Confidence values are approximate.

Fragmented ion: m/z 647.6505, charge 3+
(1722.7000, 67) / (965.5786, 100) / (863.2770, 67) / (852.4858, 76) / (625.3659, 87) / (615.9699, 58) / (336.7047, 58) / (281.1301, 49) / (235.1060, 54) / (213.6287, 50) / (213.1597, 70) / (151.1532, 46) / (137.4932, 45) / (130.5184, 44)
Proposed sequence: C(+57.02)EQSQDDILNLVLEHK
Reliability: 90%
Also possible: none found
Modified residues: carbamidomethylation on C1
Elemental formula: C81H133N23O30S
Intensity explained: 38%
From protein: Neuroblastoma-amplified sequence-like isoform X1 (LOC113496663, A0A7E5VUD7)
Residues: 1846-1861
Fragment assignments:
(1722.7000, 67) ? / (965.5786, 100) y8 / (863.2770, 67) b7 / (852.4858, 76) y7 / (625.3659, 87) y5 / (615.9699, 58) ? / (336.7047, 58) ? / (281.1301, 49) ? / (235.1060, 54) ? / (213.6287, 50) ? / (213.1597, 70) ? / (151.1532, 46) ? / (137.4932, 45) ? / (130.5184, 44) ?

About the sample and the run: The study's record names Spodoptera frugiperda and Trichoplusia ni. Enzyme: trypsin. Fragments with a clear isotope pattern were recalculated as singly charged ions.